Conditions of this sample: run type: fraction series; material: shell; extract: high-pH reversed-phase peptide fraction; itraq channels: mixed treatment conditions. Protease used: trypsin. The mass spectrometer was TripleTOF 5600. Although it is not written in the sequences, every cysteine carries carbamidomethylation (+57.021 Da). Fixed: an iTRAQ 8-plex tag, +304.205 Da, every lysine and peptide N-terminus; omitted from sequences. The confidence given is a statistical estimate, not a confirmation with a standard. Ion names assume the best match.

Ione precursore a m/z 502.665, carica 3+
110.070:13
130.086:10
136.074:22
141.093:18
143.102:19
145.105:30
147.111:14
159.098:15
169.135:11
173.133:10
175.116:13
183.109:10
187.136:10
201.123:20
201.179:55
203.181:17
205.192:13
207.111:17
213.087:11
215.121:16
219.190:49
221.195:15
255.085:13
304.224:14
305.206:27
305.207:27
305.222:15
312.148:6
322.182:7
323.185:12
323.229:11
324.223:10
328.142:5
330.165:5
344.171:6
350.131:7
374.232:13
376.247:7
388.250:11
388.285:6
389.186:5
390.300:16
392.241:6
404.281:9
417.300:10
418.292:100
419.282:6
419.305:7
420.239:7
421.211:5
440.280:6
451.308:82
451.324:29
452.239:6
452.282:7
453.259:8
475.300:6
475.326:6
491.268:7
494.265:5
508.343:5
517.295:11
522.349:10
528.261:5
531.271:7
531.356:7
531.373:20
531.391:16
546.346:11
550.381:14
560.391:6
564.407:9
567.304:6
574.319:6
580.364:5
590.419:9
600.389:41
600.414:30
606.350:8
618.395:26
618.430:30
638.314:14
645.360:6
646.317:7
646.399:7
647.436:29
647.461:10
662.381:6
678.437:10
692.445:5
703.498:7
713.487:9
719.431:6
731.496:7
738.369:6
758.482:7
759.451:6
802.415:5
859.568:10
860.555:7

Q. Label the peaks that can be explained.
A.
- 451.324: y1
- 550.381: y2
- 647.436: y3
- 324.223: y3²⁺
- 388.250: y4²⁺
- 418.292: b1
- 531.373: b2
- 731.496: b4
- 859.568: b5
- 758.482: y4-NH3
- 600.414: b3-H2O
- 713.487: b4-H2O
- 390.300: a1
- 590.419: a3
- 703.498: a4

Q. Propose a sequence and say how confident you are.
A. ILSLQPVK [confident]

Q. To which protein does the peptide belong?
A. fructose-bisphosphatase (Ahy_B03g063337, A0A444ZWW0), residues 301 to 308.

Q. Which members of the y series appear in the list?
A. y1, y2, y3 and y4.

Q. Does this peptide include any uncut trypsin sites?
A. None present.

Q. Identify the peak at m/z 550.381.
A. Identity of m/z 550.381: y2 - the last 2 residues (VK), charge 1+.